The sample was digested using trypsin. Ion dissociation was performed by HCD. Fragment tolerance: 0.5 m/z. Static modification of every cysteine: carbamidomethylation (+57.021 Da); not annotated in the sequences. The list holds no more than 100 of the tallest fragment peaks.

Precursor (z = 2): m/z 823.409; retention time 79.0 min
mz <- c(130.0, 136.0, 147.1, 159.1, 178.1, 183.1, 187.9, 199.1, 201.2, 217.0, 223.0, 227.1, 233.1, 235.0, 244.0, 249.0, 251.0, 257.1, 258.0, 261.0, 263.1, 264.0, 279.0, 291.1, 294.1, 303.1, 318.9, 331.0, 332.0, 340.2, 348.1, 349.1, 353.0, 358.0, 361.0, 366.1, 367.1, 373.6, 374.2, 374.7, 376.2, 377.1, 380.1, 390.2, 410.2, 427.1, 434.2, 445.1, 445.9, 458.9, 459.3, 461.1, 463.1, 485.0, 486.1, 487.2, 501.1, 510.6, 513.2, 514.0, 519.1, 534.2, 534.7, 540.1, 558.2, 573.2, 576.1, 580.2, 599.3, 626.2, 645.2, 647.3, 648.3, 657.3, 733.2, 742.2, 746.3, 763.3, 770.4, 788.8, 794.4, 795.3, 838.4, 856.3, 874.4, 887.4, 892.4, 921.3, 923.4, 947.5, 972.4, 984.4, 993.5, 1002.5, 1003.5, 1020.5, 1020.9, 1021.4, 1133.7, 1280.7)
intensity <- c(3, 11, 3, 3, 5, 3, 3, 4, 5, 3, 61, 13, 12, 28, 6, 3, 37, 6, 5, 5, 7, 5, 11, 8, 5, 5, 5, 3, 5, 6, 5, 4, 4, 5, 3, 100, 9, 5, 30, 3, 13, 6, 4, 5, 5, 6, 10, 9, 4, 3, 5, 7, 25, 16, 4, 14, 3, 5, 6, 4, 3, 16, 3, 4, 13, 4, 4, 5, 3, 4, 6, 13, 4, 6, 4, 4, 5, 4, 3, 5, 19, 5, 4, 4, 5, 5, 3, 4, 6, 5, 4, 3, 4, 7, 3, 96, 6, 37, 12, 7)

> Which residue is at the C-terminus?
That is lysine (K).

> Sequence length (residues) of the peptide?
14 residues.

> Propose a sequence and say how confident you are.
SYDFLPEFLASTQK (prob. 99%)

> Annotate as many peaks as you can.
b3 366.1, y9 1020.5, a2 223.0, b2 251.0, y4 463.1, y7 794.4, a4 485.0, y5 534.2, y6 647.3, y3 376.2, y10-H2O++ 558.2, b2-H2O 233.1, y10 1133.7, Y immonium 136.0, y4-H2O 445.1, b3 isotope 367.1, y11 1280.7, y9-H2O 1002.5, b4 513.2, y2-H2O 257.1, y8 923.4, y7 isotope 795.3, b3-H2O 348.1, b5 626.2, y6 isotope 648.3, y1 147.1